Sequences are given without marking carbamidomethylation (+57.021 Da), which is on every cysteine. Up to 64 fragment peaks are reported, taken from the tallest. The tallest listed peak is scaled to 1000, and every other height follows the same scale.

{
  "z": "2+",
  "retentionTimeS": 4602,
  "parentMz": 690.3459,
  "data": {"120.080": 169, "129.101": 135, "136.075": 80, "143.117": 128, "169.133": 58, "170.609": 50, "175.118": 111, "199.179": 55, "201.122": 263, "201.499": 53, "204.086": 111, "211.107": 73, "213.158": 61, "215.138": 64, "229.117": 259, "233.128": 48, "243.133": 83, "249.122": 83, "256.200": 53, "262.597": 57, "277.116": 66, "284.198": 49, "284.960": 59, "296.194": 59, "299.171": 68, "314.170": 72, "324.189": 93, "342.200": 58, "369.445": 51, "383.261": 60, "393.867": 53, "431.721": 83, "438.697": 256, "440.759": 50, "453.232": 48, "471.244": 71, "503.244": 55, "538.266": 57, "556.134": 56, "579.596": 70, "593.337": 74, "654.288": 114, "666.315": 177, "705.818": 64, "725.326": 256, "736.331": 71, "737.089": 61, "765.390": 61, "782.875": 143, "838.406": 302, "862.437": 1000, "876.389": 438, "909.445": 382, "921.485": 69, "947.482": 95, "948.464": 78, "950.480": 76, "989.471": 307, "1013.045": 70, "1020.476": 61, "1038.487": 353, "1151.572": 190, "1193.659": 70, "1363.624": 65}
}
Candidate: EVIEAIAECAFK (99%)
Modified residues: only the fixed ones
Molecular formula: C61H98N14O20S
Theoretical neutral mass: 1378.6803 Da
Precursor error: -2.2 ppm
Bond coverage: 6 of 11
Protein: 1-phosphatidylinositol 4,5-bisphosphate phosphodiesterase beta-1 (PLCB1, Q9NQ66)
Position in protein: 390-401
Precursor neutral mass: 1378.677 Da
Peak assignments:
654.288: y5
725.326: y6
838.406: y7
909.445: y8
1038.487: y9
1151.572: y10
229.117: b2
342.200: b3
471.244: b4
129.101: y1-18
1020.476: y9-18
211.107: b2-18
324.189: b3-18
453.232: b4-18
201.122: a2
314.170: internal-IEA
120.080: immonium F

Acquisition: The material is from Homo sapiens. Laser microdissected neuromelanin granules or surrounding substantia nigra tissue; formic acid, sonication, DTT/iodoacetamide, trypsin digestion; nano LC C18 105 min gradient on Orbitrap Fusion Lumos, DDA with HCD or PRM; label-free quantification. The proteins underwent trypsin digestion. Recorded with HCD fragmentation (instrument: Orbitrap Fusion Lumos).